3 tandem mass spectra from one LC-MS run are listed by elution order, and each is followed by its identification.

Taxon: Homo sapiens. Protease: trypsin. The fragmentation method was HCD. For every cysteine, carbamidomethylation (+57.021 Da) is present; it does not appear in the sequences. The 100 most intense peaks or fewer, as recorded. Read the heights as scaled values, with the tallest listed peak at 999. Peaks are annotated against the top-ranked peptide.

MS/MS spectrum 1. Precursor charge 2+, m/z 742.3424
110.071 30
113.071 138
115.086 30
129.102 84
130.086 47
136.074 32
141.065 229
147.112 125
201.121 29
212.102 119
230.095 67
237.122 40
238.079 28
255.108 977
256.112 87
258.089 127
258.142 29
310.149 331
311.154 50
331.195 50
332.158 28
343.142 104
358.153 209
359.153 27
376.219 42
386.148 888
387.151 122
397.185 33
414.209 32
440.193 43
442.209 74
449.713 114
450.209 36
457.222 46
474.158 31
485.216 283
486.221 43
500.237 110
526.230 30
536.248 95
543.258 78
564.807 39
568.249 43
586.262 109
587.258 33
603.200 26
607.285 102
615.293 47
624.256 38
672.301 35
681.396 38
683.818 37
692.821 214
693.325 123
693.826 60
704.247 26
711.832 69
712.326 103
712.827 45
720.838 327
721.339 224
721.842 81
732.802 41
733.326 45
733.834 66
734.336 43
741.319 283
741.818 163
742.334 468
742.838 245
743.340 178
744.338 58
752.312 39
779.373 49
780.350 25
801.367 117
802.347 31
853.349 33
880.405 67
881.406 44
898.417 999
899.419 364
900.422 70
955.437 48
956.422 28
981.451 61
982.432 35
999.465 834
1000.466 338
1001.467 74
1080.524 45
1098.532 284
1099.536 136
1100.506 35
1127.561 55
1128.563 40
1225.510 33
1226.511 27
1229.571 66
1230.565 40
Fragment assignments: y1 +K (147.112) | y3 +TQ (376.219) | y4 +C (536.248) | y5 +A (607.285) | y7 +GH (801.367) | y8 +P (898.417) | y8^2 (449.713) | y9 +T (999.465) | y9^2 (500.237) | y10 +V (1098.532) | y11 +M (1229.571) | y11^2 (615.293) | b1 +(carb)-P (141.065) | b2 +N (255.108) | b3 +M (386.148) | b4 +V (485.216) | b5 +T (586.262) | y1-H2O (129.102) | y1-NH3 (130.086) | y2-NH3 (258.142) | y8-H2O (880.405) | y9-H2O (981.451) | y9-NH3 (982.432) | y10-H2O (1080.524) | b2-NH3 (238.079) | b5-H2O (568.249) | a1 (113.071) | a3 (358.153) | a4 (457.222) | precursor-NH3^2 (733.834) | int VT (201.121) | int PGHACT (624.256) | imm. H (110.071) | b2 iso1 (256.112) | a3 iso1 (359.153) | b3 iso1 (387.151) | b4 iso1 (486.221) | precursor-NH3^2 iso1 (734.336) | y8-H2O iso1 (881.406) | y8 iso1 (899.419) | y8 iso2 (900.422) | y9 iso1 (1000.466) | y9 iso2 (1001.467) | y10 iso1 (1099.536) | y11 iso1 (1230.565)
Interpretation: (carb)-PNMVTPGHACTQK
Match confidence: 0.99

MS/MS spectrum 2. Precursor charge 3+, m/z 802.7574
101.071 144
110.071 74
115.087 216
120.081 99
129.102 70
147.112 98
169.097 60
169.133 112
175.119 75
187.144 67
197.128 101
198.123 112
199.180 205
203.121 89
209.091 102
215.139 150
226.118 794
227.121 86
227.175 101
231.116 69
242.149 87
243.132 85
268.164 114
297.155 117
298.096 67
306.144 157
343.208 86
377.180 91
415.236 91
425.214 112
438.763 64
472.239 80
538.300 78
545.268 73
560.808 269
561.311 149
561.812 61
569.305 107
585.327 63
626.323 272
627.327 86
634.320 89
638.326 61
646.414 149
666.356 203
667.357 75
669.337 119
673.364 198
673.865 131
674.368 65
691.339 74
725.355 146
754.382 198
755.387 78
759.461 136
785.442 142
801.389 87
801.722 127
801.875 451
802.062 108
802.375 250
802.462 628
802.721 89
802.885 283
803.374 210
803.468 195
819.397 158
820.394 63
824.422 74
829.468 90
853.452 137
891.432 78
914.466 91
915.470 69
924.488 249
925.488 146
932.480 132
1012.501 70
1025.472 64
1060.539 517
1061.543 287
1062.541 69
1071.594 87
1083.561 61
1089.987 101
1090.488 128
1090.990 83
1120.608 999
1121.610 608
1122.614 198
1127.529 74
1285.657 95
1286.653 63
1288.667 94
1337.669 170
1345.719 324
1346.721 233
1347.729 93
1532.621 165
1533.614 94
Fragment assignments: y1 +R (175.119) | y3 +PA (343.208) | y5 +PE (569.305) | y6 +G (626.323) | y7 +Q (754.382) | y8 +V (853.452) | y9 +A (924.488) | y11 +PV (1120.608) | y11^2 (560.808) | y13 +PQ (1345.719) | y13^2 (673.364) | b7 (691.339) | b8 +Q (819.397) | b9 +L (932.480) | b10 +Q (1060.539) | b12 +PQ (1285.657) | b2-H2O (209.091) | b3-H2O (306.144) | b4-H2O (377.180) | b6-H2O (545.268) | b9-H2O (914.466) | int PVA (268.164) | int PAQ (297.155) | int PAQQ (425.214) | int PAQQL (538.300) | int PAQQLQ (666.356) | imm. Q (101.071) | y11^2 iso1 (561.311) | y11^2 iso2 (561.812) | y6 iso1 (627.327) | int PAQQLQ iso1 (667.357) | y13^2 iso1 (673.865) | y13^2 iso2 (674.368) | y7 iso1 (755.387) | b8 iso1 (820.394) | b9-H2O iso1 (915.470) | y9 iso1 (925.488) | b10 iso1 (1061.543) | b10 iso2 (1062.541) | y11 iso1 (1121.610) | y11 iso2 (1122.614) | b12 iso1 (1286.653) | y13 iso1 (1346.721) | y13 iso2 (1347.729)
Interpretation: EPPAPAQQLQPQPVAVQGPEPAR with an M+1 precursor
Match confidence: 0.90

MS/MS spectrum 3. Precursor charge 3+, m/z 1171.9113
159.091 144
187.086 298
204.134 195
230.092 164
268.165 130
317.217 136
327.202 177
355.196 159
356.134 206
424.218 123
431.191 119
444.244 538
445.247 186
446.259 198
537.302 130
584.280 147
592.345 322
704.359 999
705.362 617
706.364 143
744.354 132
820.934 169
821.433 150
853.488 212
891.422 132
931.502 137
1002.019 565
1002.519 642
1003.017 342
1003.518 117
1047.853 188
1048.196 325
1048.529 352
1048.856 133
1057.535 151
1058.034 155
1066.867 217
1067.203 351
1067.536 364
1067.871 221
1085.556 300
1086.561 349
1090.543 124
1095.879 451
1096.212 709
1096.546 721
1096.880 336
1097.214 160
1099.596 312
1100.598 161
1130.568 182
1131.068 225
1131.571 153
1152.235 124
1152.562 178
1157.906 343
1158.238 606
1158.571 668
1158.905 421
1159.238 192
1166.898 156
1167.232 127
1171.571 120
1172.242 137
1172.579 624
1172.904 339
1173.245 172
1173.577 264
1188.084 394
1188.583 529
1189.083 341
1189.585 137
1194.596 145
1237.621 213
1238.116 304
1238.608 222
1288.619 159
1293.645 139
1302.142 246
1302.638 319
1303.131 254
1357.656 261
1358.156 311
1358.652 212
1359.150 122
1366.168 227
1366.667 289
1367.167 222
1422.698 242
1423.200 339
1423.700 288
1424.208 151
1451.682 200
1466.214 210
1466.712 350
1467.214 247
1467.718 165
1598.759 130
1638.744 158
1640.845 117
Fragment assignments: y2 +GK (204.134) | y3 +L (317.217) | y4 +E (446.259) | y12 (1194.596) | y16 (1640.845) | y16^2 (820.934) | y19^2 +PQH (1002.019) | y21^2 +EQ (1130.568) | y22^2 +D (1188.084) | y23^2 +V (1237.621) | y24^2 +E (1302.142) | y25^2 +Q (1366.168) | y26^2 +L (1422.698) | y27^2 +S (1466.214) | y30^3 +GPL (1066.867) | y31^3 +S (1095.879) | y20-NH3^2 (1057.535) | y25-NH3^2 (1357.656) | int GPL (268.165) | int SGPL (355.196) | imm. W (159.091) | y16^2 iso1 (821.433) | y19^2 iso1 (1002.519) | y19^2 iso2 (1003.017) | y19^2 iso3 (1003.518) | y20-NH3^2 iso1 (1058.034) | y30^3 iso1 (1067.203) | y30^3 iso2 (1067.536) | y30^3 iso3 (1067.871) | y31^3 iso1 (1096.212) | y31^3 iso2 (1096.546) | y31^3 iso3 (1096.880) | y21^2 iso1 (1131.068) | y21^2 iso2 (1131.571) | y22^2 iso1 (1188.583) | y22^2 iso2 (1189.083) | y22^2 iso3 (1189.585) | y23^2 iso1 (1238.116) | y23^2 iso2 (1238.608) | y24^2 iso1 (1302.638) | y24^2 iso2 (1303.131) | y25-NH3^2 iso1 (1358.156) | y25-NH3^2 iso2 (1358.652) | y25-NH3^2 iso3 (1359.150) | y25^2 iso1 (1366.667) | y25^2 iso2 (1367.167) | y26^2 iso1 (1423.200) | y26^2 iso2 (1423.700) | y26^2 iso3 (1424.208) | y27^2 iso1 (1466.712) | y27^2 iso2 (1467.214) | y27^2 iso3 (1467.718)
Interpretation: (ac)-WSGPLSLQEVDEQPQHPLHVTYAGAAVDELGK
Match confidence: 0.99